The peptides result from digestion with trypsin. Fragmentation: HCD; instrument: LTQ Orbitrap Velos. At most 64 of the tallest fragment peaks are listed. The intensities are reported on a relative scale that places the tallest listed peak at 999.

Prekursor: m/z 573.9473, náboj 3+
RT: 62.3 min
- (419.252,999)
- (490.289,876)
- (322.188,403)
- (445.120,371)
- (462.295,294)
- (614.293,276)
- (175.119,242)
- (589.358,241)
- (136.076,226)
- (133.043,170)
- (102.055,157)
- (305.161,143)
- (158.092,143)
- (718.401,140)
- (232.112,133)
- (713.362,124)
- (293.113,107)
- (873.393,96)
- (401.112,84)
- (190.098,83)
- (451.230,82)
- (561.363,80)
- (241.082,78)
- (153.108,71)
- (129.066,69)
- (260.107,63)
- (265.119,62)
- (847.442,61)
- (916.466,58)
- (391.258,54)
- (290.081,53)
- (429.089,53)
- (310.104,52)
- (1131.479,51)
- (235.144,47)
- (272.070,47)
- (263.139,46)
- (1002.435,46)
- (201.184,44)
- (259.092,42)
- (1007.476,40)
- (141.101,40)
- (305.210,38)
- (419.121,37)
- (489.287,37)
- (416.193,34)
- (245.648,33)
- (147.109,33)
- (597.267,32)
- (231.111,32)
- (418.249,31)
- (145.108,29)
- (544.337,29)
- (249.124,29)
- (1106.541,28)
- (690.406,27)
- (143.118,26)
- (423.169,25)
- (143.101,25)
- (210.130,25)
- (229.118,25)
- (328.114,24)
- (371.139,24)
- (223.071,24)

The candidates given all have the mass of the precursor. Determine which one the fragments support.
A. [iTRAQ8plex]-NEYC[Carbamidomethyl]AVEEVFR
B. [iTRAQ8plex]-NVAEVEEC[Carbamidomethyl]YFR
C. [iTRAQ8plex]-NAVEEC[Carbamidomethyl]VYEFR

C = [iTRAQ8plex]-NAVEEC[Carbamidomethyl]VYEFR.

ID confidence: high, 99%
Peak assignments: 175.12 [y1+], 322.19 [y2+], 451.23 [y3+], 614.29 [y4+], 713.36 [y5+], 873.39 [y6+], 1002.44 [y7+], 1131.48 [y8+], 419.25 [b1+], 490.29 [b2+], 589.36 [b3+], 718.40 [b4+], 847.44 [b5+], 1007.48 [b6+], 1106.54 [b7+], 158.09 [y1-NH3+], 305.16 [y2-NH3+], 597.27 [y4-NH3+], 391.26 [a1+], 462.30 [a2+], 561.36 [a3+], 690.41 [a4+], 229.12 [internal VE], 232.11 [internal C[Carbamidomethyl]V-CO], 235.14 [internal VY-CO], 241.08 [internal EE-H2O], 259.09 [internal EE], 260.11 [internal C[Carbamidomethyl]V], 263.14 [internal VY], 265.12 [internal YE-CO], 272.07 [internal EC[Carbamidomethyl]-H2O], 290.08 [internal EC[Carbamidomethyl]], 293.11 [internal YE], 401.11 [internal EEC[Carbamidomethyl]-H2O], 419.12 [internal EEC[Carbamidomethyl]], 423.17 [internal C[Carbamidomethyl]VY], 102.06 [immonium E], 133.04 [immonium C(cam)], 136.08 [immonium Y], 305.21 [cleaved tag]